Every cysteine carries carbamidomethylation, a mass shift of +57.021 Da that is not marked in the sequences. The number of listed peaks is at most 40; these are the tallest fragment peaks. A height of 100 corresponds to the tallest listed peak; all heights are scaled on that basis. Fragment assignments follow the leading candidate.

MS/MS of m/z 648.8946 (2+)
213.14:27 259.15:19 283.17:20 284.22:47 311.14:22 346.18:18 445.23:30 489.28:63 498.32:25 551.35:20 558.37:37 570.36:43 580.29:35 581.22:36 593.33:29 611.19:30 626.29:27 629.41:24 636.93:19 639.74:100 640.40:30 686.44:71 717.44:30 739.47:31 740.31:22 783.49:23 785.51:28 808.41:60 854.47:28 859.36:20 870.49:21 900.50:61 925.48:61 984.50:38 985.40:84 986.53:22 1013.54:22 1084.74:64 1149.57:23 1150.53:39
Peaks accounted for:
m/z 346.18: y(4)
m/z 445.23: y(5)
m/z 558.37: y(6)
m/z 629.41: y(7)
m/z 686.44: y(8)
m/z 785.51: y(9)
m/z 900.50: y(10)
m/z 1013.54: y(11)
m/z 1084.74: y(12)
m/z 213.14: b(2)
m/z 284.22: b(3)
m/z 739.47: b(8)
m/z 498.32: y(11)-H2O^2
m/z 593.33: b(6)-H2O
m/z 639.74: parent-H2O^2
Hits: {"VIALDVGALVAGAK": "99%"}
Modifications: none
Formula: C59H105N15O17
Cleavages seen: 9 of 13
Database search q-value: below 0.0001
From protein: Clp R domain-containing protein (AB1Y20_018115, A0AB34JNW9)
Location: 189-202
Species: Prymnesium parvum
Residues the ladder does not order: V1-I2, A11-K14

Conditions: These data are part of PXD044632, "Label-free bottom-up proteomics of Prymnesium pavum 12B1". Organism: Prymnesium parvum. Sample details: strain: 12B1; material: lyophilized cell pellet; extract: tryptic peptides (urea/SDS lysate). The peptides result from digestion with trypsin. These are CID spectra acquired on Orbitrap Fusion. Fragments were measured at unit resolution, so match them within 0.5 m/z.